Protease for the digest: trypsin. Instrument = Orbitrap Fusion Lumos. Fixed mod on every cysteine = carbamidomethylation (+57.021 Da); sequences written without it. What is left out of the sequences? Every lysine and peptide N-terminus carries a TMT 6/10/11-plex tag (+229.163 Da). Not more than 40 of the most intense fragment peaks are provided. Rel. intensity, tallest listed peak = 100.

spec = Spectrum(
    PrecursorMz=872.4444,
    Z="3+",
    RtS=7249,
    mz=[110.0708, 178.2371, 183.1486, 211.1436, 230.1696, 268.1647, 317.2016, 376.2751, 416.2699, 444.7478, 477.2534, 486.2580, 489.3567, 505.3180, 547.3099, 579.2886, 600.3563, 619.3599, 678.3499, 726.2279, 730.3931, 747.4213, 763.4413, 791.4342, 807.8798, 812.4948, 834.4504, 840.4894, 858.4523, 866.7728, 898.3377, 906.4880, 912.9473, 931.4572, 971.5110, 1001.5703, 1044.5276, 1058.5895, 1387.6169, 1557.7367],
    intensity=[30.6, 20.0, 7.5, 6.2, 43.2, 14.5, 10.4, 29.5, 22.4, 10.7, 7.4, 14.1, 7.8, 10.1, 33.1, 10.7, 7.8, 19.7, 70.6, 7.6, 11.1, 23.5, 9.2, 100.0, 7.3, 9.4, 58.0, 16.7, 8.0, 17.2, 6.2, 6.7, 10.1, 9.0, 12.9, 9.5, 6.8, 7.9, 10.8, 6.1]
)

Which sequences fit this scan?
SVMMLPLGAVDDGEHSQNEK
Estimated confidence: 99%
Alternatives: none found

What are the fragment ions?
| m/z | ion |
|---|---|
| 376.2751 | y1 |
| 505.3180 | y2 |
| 619.3599 | y3 |
| 747.4213 | y4 |
| 834.4504 | y5 |
| 971.5110 | y6 |
| 486.2580 | y6++ |
| 579.2886 | y8++ |
| 1387.6169 | y10 |
| 1557.7367 | y12 |
| 807.8798 | y13++ |
| 912.9473 | y15++ |
| 317.2016 | b1 |
| 416.2699 | b2 |
| 547.3099 | b3 |
| 678.3499 | b4 |
| 791.4342 | b5 |
| 1001.5703 | b7 |
| 1058.5895 | b8 |
| 730.3931 | y4-NH3 |
| 477.2534 | y6-H2O++ |
| 763.4413 | a5 |
| 866.7728 | parent-NH3+++ |
| 183.1486 | int LP-CO |
| 211.1436 | int LP |
| 268.1647 | int PLG |
| 110.0708 | H immonium |
| 230.1696 | cleaved tag |

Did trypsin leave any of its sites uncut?
None.

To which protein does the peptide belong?
Peptidase M20 dimerisation domain-containing protein (CNDP1, A0ABI7X553), residues 475 to 494.

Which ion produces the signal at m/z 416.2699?
Peak at m/z 416.2699, assigned b2: the first 2 residues (SV), charge 1+.

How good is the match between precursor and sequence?
Error in ppm: -0.9 (calculated m/z 872.4452).